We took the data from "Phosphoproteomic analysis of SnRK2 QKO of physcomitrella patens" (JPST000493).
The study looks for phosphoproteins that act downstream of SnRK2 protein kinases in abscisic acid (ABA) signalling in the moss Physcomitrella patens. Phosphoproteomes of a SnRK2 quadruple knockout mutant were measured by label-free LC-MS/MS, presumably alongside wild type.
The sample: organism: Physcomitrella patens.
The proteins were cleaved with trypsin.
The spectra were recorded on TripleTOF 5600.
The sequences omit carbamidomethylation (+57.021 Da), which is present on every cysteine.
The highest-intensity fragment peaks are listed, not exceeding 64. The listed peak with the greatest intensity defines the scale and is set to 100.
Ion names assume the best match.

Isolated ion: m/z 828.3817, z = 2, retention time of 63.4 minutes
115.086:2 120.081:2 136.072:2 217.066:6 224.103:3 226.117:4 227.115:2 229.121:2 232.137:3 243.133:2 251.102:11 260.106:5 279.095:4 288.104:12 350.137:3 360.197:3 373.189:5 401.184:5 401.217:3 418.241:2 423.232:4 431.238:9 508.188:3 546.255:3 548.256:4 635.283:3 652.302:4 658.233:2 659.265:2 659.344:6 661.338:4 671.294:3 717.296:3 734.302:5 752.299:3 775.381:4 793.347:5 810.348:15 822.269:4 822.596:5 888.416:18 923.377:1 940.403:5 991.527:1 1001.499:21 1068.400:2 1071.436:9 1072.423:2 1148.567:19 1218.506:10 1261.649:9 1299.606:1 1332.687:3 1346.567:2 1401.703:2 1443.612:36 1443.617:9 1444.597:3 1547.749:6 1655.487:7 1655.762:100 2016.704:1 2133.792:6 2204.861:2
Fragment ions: 232.137 -> y2, 360.197 -> y4, 431.238 -> y5, 546.255 -> y6, 659.344 -> y7, 888.416 -> y9, 1001.499 -> y10, 1148.567 -> y11, 1261.649 -> y12, 508.188 -> b4, 120.081 -> imm F
Peptide matches:
  M[Oxidation]CSLFINDLDAGAGR | confident
Modified residues: oxidation on M1 | Chemical formula: C68H110N20O24S2 | Calculated mass: 1654.7443 Da | Error: +2.7 ppm | Cleavages seen: 9 of 14 | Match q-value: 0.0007 | Stretches of unproven order: M1-S3, N7-D8, G12-A13, G14-R15